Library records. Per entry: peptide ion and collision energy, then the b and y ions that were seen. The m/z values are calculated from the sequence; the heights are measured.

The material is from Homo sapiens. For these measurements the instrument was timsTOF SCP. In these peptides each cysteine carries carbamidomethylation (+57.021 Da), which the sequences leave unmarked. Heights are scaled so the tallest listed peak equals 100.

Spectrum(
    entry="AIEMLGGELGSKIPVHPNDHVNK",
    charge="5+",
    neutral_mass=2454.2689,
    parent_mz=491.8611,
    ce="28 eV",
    peaks=[(261.156,100,"y2+"),(314.171,71,"b3+"),(445.212,59,"b4+"),(578.797,73,"y10++"),(672.339,57,"b7+"),(726.353,44,"y6+"),(771.413,24,"y14++"),(823.406,80,"y7+"),(1156.586,20,"y10+")]
)

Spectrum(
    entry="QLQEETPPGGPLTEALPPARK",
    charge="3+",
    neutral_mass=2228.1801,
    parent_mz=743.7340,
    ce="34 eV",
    peaks=[(303.214,77,"y2+"),(499.251,55,"b4+"),(568.357,62,"y5+"),(628.294,57,"b5+"),(681.441,64,"y6+"),(729.341,51,"b6+"),(750.930,38,"y15++"),(752.478,29,"y7+"),(801.454,58,"y16++"),(826.394,32,"b7+"),(881.520,56,"y8+"),(923.447,74,"b8+"),(930.497,100,"y18++"),(994.526,84,"y19++")]
)

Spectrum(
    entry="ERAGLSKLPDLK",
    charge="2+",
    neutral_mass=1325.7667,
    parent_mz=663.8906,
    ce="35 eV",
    peaks=[(472.277,48,"y4+"),(527.294,100,"b5+"),(614.326,33,"b6+"),(742.421,50,"b7+"),(855.505,40,"b8+"),(1041.630,32,"y10+")]
)

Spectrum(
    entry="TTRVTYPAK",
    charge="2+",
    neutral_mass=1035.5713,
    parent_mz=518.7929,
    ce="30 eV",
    peaks=[(315.203,54,"y3+"),(359.204,42,"b3+"),(478.266,100,"y4+"),(559.320,41,"b5+"),(579.314,57,"y5+"),(678.382,47,"y6+"),(722.383,97,"b6+"),(890.473,52,"b8+")]
)

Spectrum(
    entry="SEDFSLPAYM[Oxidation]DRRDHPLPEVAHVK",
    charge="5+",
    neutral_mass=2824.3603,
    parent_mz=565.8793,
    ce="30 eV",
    peaks=[(246.181,33,"y2+"),(332.109,95,"b3+"),(383.240,57,"y3+"),(390.224,78,"y7++"),(454.277,48,"y4+"),(479.177,56,"b4+"),(553.346,39,"y5+"),(566.209,12,"b5+"),(682.388,19,"y6+"),(779.441,100,"y7+"),(989.578,52,"y9+"),(1074.044,42,"y18++")]
)

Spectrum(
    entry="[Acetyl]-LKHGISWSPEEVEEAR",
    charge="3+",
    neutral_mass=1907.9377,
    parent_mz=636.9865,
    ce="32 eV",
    peaks=[(296.184,75,"b5++"),(476.256,27,"b8++"),(504.241,69,"y4+"),(603.310,65,"y5+"),(653.825,77,"b11++"),(703.359,71,"b12++"),(832.402,100,"b14++")]
)

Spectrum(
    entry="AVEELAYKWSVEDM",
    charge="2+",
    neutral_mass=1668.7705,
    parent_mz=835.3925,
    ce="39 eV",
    peaks=[(265.085,96,"y2+"),(300.155,72,"b3+"),(394.128,74,"y3+"),(429.198,59,"b4+"),(542.282,100,"b5+"),(613.319,100,"b6+"),(766.308,75,"y6+"),(776.383,80,"b7+"),(894.403,44,"y7+"),(1057.466,82,"y8+"),(1128.503,10,"y9+"),(1276.657,50,"b11+")]
)

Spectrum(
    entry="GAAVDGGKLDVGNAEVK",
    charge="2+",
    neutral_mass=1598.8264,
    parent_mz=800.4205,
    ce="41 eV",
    peaks=[(246.181,66,"y2+"),(299.171,75,"b4+"),(471.220,72,"b6+"),(617.325,83,"y6+"),(656.336,100,"b8+"),(716.394,77,"y7+"),(769.420,82,"b9+"),(884.447,58,"b10+"),(944.505,50,"y9+"),(983.516,35,"b11+"),(1040.537,34,"b12+"),(1129.621,75,"y11+"),(1186.643,47,"y12+"),(1301.670,70,"y13+")]
)

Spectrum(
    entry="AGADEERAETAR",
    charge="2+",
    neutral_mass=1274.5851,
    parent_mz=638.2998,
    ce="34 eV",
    peaks=[(315.130,76,"b4+"),(347.204,100,"y3+"),(476.246,66,"y4+"),(547.283,96,"y5+"),(573.215,47,"b6+"),(703.385,94,"y6+"),(729.316,84,"b7+"),(800.353,96,"b8+"),(832.427,72,"y7+"),(929.396,79,"b9+"),(961.470,21,"y8+"),(1101.481,55,"b11+")]
)

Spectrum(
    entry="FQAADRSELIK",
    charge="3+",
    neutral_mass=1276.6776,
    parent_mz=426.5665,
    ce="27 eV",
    peaks=[(260.197,57,"y2+"),(276.134,79,"b2+"),(373.281,61,"y3+"),(466.264,100,"y8++"),(501.783,68,"y9++"),(502.324,77,"y4+"),(565.812,56,"y10++"),(745.457,30,"y6+"),(905.411,65,"b8+"),(931.521,42,"y8+"),(1002.558,20,"y9+")]
)

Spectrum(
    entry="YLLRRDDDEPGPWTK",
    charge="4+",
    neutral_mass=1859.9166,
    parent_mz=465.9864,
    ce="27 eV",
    peaks=[(248.160,32,"y2+"),(390.239,31,"b3+"),(409.238,43,"b6++"),(434.240,53,"y3+"),(466.751,48,"b7++"),(524.265,100,"b8++"),(531.293,36,"y4+"),(546.340,43,"b4+"),(588.314,48,"y5+"),(588.786,89,"b9++"),(665.823,55,"b11++"),(685.367,5,"y6+")]
)

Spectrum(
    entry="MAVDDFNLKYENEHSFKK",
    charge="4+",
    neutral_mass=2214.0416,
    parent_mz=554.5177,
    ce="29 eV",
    peaks=[(275.208,43,"y2+"),(302.153,51,"b3+"),(422.276,11,"y3+"),(445.230,46,"y7++"),(509.308,50,"y4+"),(532.207,82,"b5+"),(591.283,40,"y9++"),(599.284,100,"b10++"),(646.367,21,"y5+"),(655.330,64,"y10++"),(711.872,68,"y11++"),(768.894,32,"y12++"),(775.410,50,"y6+"),(842.428,43,"y13++"),(889.453,22,"y7+"),(899.942,25,"y14++"),(906.403,34,"b8+"),(957.455,54,"y15++"),(1006.989,43,"y16++"),(1018.495,14,"y8+")]
)

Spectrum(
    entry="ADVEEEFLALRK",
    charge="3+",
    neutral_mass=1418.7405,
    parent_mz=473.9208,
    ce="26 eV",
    peaks=[(286.140,44,"b3+"),(300.713,40,"y5++"),(303.214,69,"y2+"),(415.182,32,"b4+"),(416.298,62,"y3+"),(438.769,76,"y7++"),(487.335,100,"y4+"),(503.290,49,"y8++"),(544.225,47,"b5+"),(567.811,92,"y9++"),(600.419,38,"y5+"),(617.346,41,"y10++"),(673.268,50,"b6+"),(674.859,74,"y11++"),(747.488,55,"y6+"),(876.530,45,"y7+"),(1005.573,54,"y8+"),(1134.615,5,"y9+")]
)

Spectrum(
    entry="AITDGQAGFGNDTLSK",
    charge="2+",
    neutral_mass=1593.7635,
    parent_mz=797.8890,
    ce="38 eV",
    peaks=[(234.145,20,"y2+"),(286.176,25,"b3+"),(347.229,23,"y3+"),(401.203,24,"b4+"),(448.277,32,"y4+"),(458.225,14,"b5+"),(563.304,27,"y5+"),(586.283,22,"b6+"),(657.320,25,"b7+"),(677.346,22,"y6+"),(714.342,23,"b8+"),(734.368,100,"y7+"),(861.410,22,"b9+"),(881.436,25,"y8+"),(938.458,37,"y9+"),(1009.495,60,"y10+"),(1032.474,17,"b11+"),(1137.553,13,"y11+"),(1194.575,16,"y12+"),(1248.549,3,"b13+"),(1309.602,30,"y13+"),(1410.650,19,"y14+")]
)